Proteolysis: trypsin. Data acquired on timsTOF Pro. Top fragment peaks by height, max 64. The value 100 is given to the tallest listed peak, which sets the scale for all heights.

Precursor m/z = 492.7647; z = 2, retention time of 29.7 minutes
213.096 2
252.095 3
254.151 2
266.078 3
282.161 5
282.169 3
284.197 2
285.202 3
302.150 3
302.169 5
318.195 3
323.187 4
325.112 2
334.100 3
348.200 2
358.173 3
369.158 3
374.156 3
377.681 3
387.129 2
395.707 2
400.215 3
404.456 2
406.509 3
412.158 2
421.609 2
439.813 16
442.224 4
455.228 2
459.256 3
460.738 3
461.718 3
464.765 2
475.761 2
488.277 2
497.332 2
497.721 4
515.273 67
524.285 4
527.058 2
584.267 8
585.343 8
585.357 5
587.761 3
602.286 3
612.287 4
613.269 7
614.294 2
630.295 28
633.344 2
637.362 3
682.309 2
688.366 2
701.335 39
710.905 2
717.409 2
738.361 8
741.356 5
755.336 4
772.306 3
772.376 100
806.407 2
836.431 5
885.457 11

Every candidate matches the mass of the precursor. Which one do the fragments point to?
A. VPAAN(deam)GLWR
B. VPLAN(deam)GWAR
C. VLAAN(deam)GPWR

It's C: VLAAN(deam)GPWR. Number of matched b and y ions: 1 for A, 1 for B and 6 for C.

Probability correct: 0.99
Ion assignments: 284.197 -> b3 | 515.273 -> y4 | 613.269 -> y5-17 | 630.295 -> y5 | 701.335 -> y6 | 772.376 -> y7 | 885.457 -> y8